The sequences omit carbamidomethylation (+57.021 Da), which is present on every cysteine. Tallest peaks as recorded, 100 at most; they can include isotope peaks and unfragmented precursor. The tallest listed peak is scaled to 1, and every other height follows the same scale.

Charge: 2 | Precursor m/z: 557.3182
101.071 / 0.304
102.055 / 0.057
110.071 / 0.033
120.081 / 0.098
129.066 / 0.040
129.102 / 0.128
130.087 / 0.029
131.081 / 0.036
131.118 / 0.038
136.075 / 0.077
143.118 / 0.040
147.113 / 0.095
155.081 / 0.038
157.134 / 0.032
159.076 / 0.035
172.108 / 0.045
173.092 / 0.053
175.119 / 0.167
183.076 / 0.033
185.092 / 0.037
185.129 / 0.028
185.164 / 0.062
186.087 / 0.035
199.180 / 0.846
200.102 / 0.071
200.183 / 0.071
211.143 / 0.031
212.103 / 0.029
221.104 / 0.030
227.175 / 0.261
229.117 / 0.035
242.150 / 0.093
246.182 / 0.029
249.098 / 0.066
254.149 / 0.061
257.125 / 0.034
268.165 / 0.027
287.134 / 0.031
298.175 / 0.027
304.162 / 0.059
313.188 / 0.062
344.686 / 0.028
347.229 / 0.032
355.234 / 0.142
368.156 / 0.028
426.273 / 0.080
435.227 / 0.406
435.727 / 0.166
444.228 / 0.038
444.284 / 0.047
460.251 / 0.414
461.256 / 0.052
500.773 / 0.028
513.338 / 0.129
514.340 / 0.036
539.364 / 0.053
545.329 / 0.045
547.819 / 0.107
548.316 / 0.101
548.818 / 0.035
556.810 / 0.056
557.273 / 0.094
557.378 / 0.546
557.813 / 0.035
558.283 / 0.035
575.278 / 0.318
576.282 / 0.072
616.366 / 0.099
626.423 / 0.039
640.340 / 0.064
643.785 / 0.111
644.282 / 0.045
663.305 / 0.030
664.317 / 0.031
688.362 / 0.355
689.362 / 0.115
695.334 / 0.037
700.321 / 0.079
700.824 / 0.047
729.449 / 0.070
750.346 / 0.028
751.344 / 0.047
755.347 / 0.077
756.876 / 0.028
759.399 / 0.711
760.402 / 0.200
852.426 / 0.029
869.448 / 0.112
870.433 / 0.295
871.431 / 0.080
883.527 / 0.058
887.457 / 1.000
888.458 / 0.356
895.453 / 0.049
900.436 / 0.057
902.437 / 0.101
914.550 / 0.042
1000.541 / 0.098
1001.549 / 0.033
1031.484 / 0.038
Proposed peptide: IIQALDGVER [99%]
Modifications: none; Monoisotopic mass: 1112.6190 Da; Precursor mass error: +2.6 ppm; Share of listed intensity explained: 65%; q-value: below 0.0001; Measured neutral mass: 1112.622 Da; Order not shown by the fragments: G7-V8
Fragment annotation:
ion	m/z
y1	175.119
y2	304.162
y4	460.251
y5	575.278
y6	688.362
y6 2+	344.686
y7	759.399
y8	887.457
y8 2+	444.228
y9	1000.541
y9 2+	500.773
b2	227.175
b3	355.234
b4	426.273
y2-NH3	287.134
y8-H2O	869.448
y8-NH3	870.433
y8-H2O 2+	435.227
a2	199.180
internal AL-CO	157.134
internal QA-CO	172.108
internal AL	185.129
internal QA	200.102
internal LD	229.117
internal IQ	242.150
internal IQA	313.188
immonium Q	101.071
immonium E	102.055
a2 13C	200.183
y8-H2O 2+ 13C	435.727
y4 13C	461.256
y5 13C	576.282
y6 13C	689.362
y7 13C	760.402
y8-NH3 13C	871.431
y8 13C	888.458
y9 13C	1001.549

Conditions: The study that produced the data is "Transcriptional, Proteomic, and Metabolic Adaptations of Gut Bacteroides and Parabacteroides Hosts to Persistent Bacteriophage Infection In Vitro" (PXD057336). Cleavage enzyme: trypsin. Spectra were recorded on Orbitrap Exploris 480 using HCD fragmentation.